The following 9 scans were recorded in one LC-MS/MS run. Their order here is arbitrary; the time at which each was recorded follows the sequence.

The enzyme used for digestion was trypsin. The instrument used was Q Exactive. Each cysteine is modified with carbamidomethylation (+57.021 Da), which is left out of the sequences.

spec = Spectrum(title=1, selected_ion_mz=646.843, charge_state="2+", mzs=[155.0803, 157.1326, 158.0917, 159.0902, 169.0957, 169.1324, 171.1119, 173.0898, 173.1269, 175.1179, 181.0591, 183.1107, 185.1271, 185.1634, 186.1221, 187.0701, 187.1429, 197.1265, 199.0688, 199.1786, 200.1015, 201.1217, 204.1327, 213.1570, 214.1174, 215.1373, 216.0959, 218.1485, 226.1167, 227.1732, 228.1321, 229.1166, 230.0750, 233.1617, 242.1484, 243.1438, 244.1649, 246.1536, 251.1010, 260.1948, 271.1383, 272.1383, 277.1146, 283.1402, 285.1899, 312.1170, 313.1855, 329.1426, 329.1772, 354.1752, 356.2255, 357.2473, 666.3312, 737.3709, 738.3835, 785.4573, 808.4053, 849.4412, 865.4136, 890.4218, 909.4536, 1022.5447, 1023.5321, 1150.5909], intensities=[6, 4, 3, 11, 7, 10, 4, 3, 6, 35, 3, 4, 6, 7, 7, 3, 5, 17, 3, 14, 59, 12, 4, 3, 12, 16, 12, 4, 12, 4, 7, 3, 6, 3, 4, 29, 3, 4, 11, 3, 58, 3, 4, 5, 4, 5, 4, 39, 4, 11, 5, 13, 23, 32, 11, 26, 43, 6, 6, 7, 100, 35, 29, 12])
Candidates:
#1 AAGAITAACFLAR, very high, 99%
Fragment matches: {"155.0803": "int TA-H2O", "157.1326": "int AI-CO", "158.0917": "y1-NH3", "173.0898": "int TA", "175.1179": "y1", "185.1271": "int AI", "187.1429": "int IT-CO", "197.1265": "int IT-H2O", "200.1015": "b3", "215.1373": "int IT", "242.1484": "int GAI", "243.1438": "a4", "246.1536": "y2", "271.1383": "b4", "313.1855": "int AGAI", "666.3312": "y5", "737.3709": "y6", "808.4053": "y7", "909.4536": "y8", "1022.5447": "y9", "1150.5909": "y11"}
RT (min): 84.5

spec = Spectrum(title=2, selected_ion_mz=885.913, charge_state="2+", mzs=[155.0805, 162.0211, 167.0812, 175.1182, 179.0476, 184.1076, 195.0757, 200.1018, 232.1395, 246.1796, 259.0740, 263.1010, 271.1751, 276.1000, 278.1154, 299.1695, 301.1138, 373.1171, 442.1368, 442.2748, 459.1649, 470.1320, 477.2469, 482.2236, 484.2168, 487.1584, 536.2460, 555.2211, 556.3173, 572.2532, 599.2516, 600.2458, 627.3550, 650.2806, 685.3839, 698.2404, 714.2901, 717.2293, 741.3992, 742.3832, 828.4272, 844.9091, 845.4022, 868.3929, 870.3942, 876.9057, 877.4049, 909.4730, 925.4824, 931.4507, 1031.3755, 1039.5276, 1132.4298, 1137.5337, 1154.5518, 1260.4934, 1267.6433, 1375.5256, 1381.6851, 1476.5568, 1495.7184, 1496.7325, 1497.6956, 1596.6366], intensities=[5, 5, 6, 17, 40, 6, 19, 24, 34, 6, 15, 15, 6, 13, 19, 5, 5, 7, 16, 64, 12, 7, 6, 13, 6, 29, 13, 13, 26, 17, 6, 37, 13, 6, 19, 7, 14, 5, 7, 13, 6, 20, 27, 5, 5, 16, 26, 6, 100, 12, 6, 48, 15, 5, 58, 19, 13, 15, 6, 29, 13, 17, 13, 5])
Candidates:
#1 QM(ox)NNIDNPSNANPLGR, very high, 99%
Fragment matches: {"175.1182": "y1", "232.1395": "y2", "259.0740": "b2-NH3", "276.1000": "b2", "373.1171": "b3-NH3", "442.2748": "y4", "484.2168": "int PSNAN", "487.1584": "b4-NH3", "556.3173": "y5", "600.2458": "b5-NH3", "627.3550": "y6", "714.2901": "b6-H2O", "741.3992": "y7", "828.4272": "y8", "876.9057": "p-H2O^2", "877.4049": "p-NH3^2", "925.4824": "y9", "1039.5276": "y10", "1137.5337": "y11-NH3", "1154.5518": "y11", "1267.6433": "y12", "1381.6851": "y13", "1495.7184": "y14", "1496.7325": "y14 iso1"}
RT (min): 51.7

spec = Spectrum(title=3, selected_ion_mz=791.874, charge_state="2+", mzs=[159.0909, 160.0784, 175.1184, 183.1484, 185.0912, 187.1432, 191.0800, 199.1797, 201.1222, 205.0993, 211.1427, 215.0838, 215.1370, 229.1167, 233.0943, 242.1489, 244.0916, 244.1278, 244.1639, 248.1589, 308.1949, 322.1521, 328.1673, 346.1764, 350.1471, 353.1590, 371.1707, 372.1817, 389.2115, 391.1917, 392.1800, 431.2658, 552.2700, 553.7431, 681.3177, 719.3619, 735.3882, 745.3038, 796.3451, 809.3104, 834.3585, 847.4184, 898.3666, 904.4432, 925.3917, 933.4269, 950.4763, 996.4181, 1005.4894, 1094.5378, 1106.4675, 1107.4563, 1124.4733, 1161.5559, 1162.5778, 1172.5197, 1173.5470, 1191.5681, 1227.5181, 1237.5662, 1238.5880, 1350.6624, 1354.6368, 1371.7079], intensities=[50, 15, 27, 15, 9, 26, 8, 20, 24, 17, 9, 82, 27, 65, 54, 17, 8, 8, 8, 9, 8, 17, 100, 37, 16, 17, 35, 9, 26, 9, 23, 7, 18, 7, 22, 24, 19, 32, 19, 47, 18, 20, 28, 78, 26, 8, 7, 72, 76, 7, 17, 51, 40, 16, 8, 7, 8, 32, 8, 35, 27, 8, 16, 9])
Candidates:
#1 VEYWTGQGASLSER, high, 90%
Fragment matches: {"159.0909": "immonium W", "175.1184": "y1", "201.1222": "a2", "229.1167": "b2", "391.1917": "y3", "392.1800": "b3", "719.3619": "y7", "847.4184": "y8", "904.4432": "y9", "1005.4894": "y10", "1173.5470": "y11-H2O", "1191.5681": "y11", "1354.6368": "y12"}
RT (min): 68.6

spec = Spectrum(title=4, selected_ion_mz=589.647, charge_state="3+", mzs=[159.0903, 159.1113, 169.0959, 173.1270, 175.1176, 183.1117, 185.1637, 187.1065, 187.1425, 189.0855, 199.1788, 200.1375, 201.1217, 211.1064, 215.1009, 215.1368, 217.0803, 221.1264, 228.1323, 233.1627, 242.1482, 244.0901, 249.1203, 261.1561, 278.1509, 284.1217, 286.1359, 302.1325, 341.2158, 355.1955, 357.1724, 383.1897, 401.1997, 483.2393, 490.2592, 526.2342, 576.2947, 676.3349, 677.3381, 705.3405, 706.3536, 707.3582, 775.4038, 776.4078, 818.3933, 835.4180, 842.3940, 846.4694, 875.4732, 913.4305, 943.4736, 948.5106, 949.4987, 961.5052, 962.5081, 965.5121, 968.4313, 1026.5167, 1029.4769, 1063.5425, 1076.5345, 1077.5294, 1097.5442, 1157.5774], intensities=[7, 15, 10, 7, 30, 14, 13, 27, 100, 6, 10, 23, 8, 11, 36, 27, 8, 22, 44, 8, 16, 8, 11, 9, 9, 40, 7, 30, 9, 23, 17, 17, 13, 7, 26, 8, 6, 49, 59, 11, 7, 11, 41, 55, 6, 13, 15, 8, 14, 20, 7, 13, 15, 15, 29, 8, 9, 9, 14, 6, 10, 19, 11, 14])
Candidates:
#1 TILQDVAIAHEAESAAK, very high, 99%
Fragment matches: {"187.1425": "a2", "200.1375": "y2-H2O", "201.1217": "y2-NH3", "215.1368": "b2", "286.1359": "int DVA", "357.1724": "int LQD", "576.2947": "y6", "705.3405": "y7", "775.4038": "b15^2", "842.3940": "y8", "913.4305": "y9", "1026.5167": "y10", "1097.5442": "y11"}
RT (min): 82.6

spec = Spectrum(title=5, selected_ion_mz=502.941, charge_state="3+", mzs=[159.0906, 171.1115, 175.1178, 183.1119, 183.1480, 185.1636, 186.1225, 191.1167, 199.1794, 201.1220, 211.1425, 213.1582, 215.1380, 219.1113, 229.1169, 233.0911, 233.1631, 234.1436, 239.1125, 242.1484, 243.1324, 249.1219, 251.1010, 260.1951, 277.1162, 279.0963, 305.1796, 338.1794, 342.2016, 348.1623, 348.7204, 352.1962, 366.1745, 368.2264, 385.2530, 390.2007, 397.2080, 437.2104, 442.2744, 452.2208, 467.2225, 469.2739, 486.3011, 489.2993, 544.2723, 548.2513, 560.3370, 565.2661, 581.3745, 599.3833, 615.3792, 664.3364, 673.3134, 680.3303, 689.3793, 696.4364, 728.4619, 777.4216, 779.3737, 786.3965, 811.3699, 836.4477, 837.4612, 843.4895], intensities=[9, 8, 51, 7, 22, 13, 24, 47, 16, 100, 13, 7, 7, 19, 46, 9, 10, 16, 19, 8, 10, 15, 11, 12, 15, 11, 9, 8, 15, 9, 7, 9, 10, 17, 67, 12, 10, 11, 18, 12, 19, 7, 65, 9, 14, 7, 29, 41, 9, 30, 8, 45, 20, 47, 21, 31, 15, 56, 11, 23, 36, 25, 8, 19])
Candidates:
#1 NVTHIDMPLTPLR, very high, 99%
Fragment matches: {"175.1178": "y1", "186.1225": "a2", "338.1794": "int VTH", "348.7204": "y6^2", "352.1962": "int THI", "366.1745": "int HID", "368.2264": "y3-NH3", "385.2530": "y3", "452.2208": "b4", "467.2225": "int THID", "469.2739": "y4-NH3", "486.3011": "y4", "581.3745": "y5-H2O", "599.3833": "y5", "680.3303": "b6", "696.4364": "y6", "811.3699": "b7"}
RT (min): 80.9

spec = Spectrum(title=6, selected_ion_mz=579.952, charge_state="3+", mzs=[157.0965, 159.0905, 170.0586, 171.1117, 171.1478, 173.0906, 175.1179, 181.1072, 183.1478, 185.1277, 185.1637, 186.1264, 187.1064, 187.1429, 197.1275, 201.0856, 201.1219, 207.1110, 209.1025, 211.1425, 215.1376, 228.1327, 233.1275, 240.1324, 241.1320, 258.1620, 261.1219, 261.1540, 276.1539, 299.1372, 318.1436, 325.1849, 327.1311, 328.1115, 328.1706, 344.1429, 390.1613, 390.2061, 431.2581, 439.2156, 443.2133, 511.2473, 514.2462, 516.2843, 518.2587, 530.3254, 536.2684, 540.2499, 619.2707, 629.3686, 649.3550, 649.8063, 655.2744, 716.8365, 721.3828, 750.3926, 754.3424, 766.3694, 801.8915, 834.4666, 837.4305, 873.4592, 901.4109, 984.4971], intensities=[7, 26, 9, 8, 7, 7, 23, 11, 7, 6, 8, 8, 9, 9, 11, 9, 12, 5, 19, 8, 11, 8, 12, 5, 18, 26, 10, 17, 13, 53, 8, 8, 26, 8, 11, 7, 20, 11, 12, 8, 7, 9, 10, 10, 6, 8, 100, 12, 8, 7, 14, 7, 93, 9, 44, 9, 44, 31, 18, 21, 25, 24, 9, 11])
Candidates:
#1 GRNPDDVFSTIPYEK, very high, 99%
Fragment matches: {"276.1539": "y2", "328.1115": "int PDD", "328.1706": "b3", "390.1613": "int PYE", "439.2156": "y3", "518.2587": "y4-H2O", "536.2684": "y4", "540.2499": "b5", "649.3550": "y5", "655.2744": "b6", "750.3926": "y6", "754.3424": "b7", "837.4305": "y7", "901.4109": "b8", "984.4971": "y8"}
RT (min): 76.7

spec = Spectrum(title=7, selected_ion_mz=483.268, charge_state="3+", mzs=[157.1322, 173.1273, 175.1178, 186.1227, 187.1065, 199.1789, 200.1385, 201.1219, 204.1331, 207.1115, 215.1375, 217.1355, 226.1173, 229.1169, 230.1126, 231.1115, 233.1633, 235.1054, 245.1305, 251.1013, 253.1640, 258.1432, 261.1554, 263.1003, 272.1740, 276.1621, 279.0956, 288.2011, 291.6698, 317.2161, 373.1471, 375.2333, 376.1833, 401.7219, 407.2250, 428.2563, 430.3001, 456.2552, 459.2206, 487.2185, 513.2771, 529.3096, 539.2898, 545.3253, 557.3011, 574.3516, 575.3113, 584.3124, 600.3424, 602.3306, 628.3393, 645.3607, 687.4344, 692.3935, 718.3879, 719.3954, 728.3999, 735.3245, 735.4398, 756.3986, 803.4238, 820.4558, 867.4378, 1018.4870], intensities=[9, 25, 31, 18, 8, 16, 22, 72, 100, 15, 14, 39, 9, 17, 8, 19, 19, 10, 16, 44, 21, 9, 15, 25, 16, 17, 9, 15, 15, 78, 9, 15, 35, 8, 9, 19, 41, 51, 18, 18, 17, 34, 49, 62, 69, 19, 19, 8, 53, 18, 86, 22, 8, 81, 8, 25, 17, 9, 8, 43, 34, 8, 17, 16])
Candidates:
#1 LRGETAQFDILGK, very high, 99%
Fragment matches: {"186.1227": "y2-H2O", "187.1065": "y2-NH3", "201.1219": "int DI-CO", "204.1331": "y2", "229.1169": "int DI", "235.1054": "int FD-CO", "253.1640": "b2-NH3", "263.1003": "int FD", "317.2161": "y3", "376.1833": "int FDI", "401.7219": "y7-H2O^2", "428.2563": "a4", "430.3001": "y4", "456.2552": "b4", "529.3096": "a5", "539.2898": "b5-H2O", "545.3253": "y5", "557.3011": "b5", "600.3424": "a6", "628.3393": "b6", "692.3935": "y6", "728.3999": "a7", "756.3986": "b7", "803.4238": "y7-NH3", "820.4558": "y7", "1018.4870": "b9"}
RT (min): 74.2

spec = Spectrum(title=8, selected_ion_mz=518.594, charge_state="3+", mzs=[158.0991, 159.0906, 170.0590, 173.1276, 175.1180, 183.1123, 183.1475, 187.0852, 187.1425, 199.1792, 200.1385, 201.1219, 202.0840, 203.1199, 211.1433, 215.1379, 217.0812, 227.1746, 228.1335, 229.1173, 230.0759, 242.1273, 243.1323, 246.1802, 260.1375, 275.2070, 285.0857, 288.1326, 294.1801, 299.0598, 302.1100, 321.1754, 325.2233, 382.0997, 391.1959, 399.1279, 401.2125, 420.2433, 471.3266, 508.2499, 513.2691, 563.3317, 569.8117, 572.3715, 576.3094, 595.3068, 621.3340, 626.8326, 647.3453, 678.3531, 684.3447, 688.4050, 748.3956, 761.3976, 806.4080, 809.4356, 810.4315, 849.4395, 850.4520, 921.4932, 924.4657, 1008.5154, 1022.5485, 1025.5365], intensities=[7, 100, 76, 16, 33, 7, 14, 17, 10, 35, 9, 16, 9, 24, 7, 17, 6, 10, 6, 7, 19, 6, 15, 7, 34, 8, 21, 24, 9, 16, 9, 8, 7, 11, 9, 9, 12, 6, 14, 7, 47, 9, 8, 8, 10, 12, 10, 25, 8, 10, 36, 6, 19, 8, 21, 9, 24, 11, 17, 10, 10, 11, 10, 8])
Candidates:
#1 WDNLPLEERPER, very high, 99%
Fragment matches: {"159.0906": "immonium W", "175.1180": "y1", "302.1100": "b2", "399.1279": "b3-NH3", "401.2125": "y3", "513.2691": "y8^2", "569.8117": "y9^2", "626.8326": "y10^2", "684.3447": "y11^2", "1025.5365": "y8"}
RT (min): 67.4

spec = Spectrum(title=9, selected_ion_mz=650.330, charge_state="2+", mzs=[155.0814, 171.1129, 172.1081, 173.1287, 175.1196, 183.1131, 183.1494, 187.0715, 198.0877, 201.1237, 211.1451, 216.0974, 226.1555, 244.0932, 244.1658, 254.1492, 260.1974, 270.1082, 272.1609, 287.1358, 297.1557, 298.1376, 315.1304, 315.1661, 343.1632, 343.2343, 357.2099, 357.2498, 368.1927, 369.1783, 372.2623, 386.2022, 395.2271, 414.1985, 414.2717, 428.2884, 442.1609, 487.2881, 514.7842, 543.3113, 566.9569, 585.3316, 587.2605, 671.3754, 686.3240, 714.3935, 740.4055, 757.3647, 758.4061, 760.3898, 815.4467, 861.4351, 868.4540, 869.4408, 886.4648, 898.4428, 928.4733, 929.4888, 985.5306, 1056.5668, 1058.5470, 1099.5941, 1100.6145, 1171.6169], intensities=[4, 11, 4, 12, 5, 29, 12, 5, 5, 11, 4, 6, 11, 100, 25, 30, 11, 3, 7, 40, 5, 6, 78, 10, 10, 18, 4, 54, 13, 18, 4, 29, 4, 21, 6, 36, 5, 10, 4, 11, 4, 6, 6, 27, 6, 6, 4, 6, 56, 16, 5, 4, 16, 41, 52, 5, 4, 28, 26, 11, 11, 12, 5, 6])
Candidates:
#1 AGDAVQSGADAPIK, very high, 99%
Fragment matches: {"171.1129": "int AV", "183.1494": "int PI-CO", "187.0715": "int DA", "211.1451": "int PI", "216.0974": "a3", "244.0932": "b3", "260.1974": "y2", "287.1358": "a4", "297.1557": "int VQS-H2O", "315.1304": "b4", "315.1661": "int VQS", "343.1632": "int GDAV", "357.2498": "y3", "386.2022": "a5", "414.1985": "b5", "428.2884": "y4", "543.3113": "y5", "671.3754": "y7", "758.4061": "y8", "868.4540": "y9-H2O", "869.4408": "y9-NH3", "886.4648": "y9", "985.5306": "y10", "1056.5668": "y11"}
RT (min): 35.2